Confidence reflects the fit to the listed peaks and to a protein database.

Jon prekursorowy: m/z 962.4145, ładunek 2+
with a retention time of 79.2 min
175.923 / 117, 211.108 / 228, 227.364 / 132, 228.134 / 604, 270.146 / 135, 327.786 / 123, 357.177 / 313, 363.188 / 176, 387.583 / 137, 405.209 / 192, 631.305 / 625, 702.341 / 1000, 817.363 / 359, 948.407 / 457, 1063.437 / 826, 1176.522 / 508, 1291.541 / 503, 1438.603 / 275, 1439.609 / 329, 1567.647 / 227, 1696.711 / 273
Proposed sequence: VQEEFDIDMDAPETER, probability 99%
Modified residues: none | Chemical formula: C80H122N20O33S | Calculated monoisotopic mass: 1922.8204 Da | Matched intensity: 89% | Protein match: Calmodulin regulator protein PCP4 (PCP4, P48539) | Position in protein: 26-41 | Observed mass: 1922.814 Da | Order taken from the database: V1-Q2, P12-E13, T14-R16
Fragment assignments: y3 (405.209); y5 (631.305); y6 (702.341); y7 (817.363); y8 (948.407); y9 (1063.437); y10 (1176.522); y11 (1291.541); y12 (1438.603); y13 (1567.647); y14 (1696.711); b2 (228.134); b3 (357.177); b2-NH3 (211.108); y12 isotope (1439.609)

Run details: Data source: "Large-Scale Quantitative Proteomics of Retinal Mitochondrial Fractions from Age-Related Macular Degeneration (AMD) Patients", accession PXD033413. The sample derives from Homo sapiens. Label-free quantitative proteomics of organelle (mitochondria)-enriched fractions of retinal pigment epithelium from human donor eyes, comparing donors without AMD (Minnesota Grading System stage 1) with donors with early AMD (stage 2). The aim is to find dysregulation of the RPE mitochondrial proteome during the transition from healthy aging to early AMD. The sample: material: retinal pigment epithelium, organelle-enriched fraction; clinical group: no AMD (Minnesota Grading System stage 1). Enzymatic digestion was performed using trypsin. Instrument of acquisition: Orbitrap Fusion Lumos.